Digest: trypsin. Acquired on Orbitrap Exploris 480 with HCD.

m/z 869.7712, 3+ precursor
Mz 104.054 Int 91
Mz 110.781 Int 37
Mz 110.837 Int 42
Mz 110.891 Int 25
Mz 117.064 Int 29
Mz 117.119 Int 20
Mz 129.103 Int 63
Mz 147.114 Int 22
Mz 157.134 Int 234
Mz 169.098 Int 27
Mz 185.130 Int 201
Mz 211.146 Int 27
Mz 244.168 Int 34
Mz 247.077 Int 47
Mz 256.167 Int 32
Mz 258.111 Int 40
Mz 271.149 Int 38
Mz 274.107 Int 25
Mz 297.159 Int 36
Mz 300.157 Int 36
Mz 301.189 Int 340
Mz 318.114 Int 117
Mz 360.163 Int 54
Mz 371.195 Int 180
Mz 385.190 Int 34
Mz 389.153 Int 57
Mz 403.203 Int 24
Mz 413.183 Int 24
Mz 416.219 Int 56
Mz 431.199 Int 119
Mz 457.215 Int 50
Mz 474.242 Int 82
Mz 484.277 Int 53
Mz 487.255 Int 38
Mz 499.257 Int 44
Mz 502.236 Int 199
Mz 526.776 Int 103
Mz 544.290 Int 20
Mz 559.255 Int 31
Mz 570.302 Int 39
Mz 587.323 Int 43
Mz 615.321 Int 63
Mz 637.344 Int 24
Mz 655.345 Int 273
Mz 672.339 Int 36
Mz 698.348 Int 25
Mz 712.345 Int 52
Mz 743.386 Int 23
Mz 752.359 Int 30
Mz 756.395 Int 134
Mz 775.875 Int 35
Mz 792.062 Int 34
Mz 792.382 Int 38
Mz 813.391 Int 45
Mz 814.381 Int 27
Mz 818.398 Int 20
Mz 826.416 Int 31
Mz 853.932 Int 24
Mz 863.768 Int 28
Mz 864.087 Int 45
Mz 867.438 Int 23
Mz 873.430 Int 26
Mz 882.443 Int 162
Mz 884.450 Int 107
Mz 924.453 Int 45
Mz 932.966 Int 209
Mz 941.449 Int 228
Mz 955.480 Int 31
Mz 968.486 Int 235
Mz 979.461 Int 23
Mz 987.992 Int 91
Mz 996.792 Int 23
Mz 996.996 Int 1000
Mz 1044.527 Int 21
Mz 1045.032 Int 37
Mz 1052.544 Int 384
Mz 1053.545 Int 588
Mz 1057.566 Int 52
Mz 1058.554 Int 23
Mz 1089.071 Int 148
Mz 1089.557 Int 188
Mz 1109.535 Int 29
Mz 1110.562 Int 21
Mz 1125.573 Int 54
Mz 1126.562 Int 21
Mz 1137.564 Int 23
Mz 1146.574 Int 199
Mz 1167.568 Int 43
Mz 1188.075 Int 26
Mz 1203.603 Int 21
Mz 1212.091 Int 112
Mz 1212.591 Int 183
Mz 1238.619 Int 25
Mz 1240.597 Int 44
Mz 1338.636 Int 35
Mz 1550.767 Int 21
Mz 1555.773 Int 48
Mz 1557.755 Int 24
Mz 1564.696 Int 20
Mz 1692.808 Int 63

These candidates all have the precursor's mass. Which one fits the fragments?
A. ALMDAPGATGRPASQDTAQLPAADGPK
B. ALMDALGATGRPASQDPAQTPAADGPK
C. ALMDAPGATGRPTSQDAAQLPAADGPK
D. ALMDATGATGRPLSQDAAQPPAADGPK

It is B, ALMDALGATGRPASQDPAQTPAADGPK.

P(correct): 0.99
Assignments: 104.05 is imm. M, 129.10 is y1-18, 147.11 is y1, 157.13 is a2, 169.10 is internal PA, 185.13 is b2, 244.17 is y2, 247.08 is internal MD, 258.11 is internal AAD, 297.16 is internal PAQ, 300.16 is internal DAL, 301.19 is y3, 318.11 is internal MDA, 360.16 is internal LMD, 403.20 is a4, 416.22 is y4, 431.20 is b4, 474.24 is a5, 487.26 is y5, 502.24 is b5, 526.78 is y11(2+), 587.32 is a6, 615.32 is b6, 655.35 is y7, 672.34 is b7, 743.39 is b8, 756.40 is y8, 775.88 is y16(2+), 818.40 is b17-17(2+), 826.42 is b9-18, 853.93 is y17(2+), 863.77 is precursor-18(3+), 873.43 is y18-18(2+), 882.44 is y18(2+), 884.45 is y9, 924.45 is y19-17(2+), 932.97 is y19(2+), 968.49 is y20(2+), 987.99 is y21-18(2+), 997.00 is y21(2+), 1044.53 is y22-18(2+), 1045.03 is y22-17(2+), 1052.54 is y11, 1053.55 is y22(2+), 1146.57 is y24(2+), 1167.57 is y12, 1212.09 is y25(2+), 1212.59 is y25(2+)+i, 1550.77 is y16, 1555.77 is b16